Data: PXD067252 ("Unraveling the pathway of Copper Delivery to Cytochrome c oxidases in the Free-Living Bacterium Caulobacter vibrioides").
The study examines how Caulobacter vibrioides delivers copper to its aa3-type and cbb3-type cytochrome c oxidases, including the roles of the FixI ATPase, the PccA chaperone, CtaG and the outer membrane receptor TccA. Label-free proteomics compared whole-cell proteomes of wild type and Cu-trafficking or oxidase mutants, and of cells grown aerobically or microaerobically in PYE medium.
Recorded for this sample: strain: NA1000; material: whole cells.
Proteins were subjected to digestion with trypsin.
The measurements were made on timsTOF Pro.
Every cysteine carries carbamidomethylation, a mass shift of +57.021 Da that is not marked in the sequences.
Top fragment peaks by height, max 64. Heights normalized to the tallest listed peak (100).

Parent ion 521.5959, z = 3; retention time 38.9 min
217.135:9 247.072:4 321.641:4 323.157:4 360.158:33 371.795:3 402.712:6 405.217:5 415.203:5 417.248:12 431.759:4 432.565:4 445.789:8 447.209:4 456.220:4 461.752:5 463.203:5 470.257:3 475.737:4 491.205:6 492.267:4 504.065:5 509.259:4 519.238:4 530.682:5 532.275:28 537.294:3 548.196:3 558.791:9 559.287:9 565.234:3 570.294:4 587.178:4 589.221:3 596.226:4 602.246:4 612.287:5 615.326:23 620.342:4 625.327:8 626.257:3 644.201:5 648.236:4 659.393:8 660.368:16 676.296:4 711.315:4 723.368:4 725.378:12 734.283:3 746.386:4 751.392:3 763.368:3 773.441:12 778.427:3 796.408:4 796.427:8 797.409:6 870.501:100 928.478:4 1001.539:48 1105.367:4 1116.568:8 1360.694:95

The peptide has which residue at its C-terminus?
R, arginine.

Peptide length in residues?
13 amino acid residues.

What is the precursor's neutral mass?
1561.766 Da, obtained as 3 × (m/z − 1.00728).

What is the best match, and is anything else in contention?
AMMLDMPLKDIER (99%)

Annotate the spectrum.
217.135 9 unassigned
247.072 4 unassigned
321.641 4 unassigned
323.157 4 unassigned
360.158 33 MLD internal
371.795 3 unassigned
402.712 6 unassigned
405.217 5 unassigned
415.203 5 unassigned
417.248 12 y3
431.759 4 unassigned
432.565 4 unassigned
445.789 8 unassigned
447.209 4 b4
456.220 4 unassigned
461.752 5 unassigned
463.203 5 unassigned
470.257 3 unassigned
475.737 4 unassigned
491.205 6 unassigned
492.267 4 y8-18^2
504.065 5 unassigned
509.259 4 unassigned
519.238 4 unassigned
530.682 5 unassigned
532.275 28 y4
537.294 3 unassigned
548.196 3 unassigned
558.791 9 y9^2
559.287 9 y9^2 iso1
565.234 3 unassigned
570.294 4 unassigned
587.178 4 unassigned
589.221 3 unassigned
596.226 4 unassigned
602.246 4 unassigned
612.287 5 unassigned
615.326 23 y10^2
620.342 4 unassigned
625.327 8 unassigned
626.257 3 unassigned
644.201 5 unassigned
648.236 4 unassigned
659.393 8 unassigned
660.368 16 y5
676.296 4 unassigned
711.315 4 unassigned
723.368 4 unassigned
725.378 12 unassigned
734.283 3 unassigned
746.386 4 y12^2
751.392 3 unassigned
763.368 3 unassigned
773.441 12 y6
778.427 3 unassigned
796.408 4 unassigned
796.427 8 unassigned
797.409 6 unassigned
870.501 100 y7
928.478 4 unassigned
1001.539 48 y8
1105.367 4 unassigned
1116.568 8 y9
1360.694 95 y11

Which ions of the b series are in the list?
b4.

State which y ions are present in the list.
y3, y4, y5, y6, y7, y8, y9, y10, y11 and y12.

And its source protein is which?
DNA-directed RNA polymerase subunit beta' (rpoC, Q9AAU1), residues 126 to 138.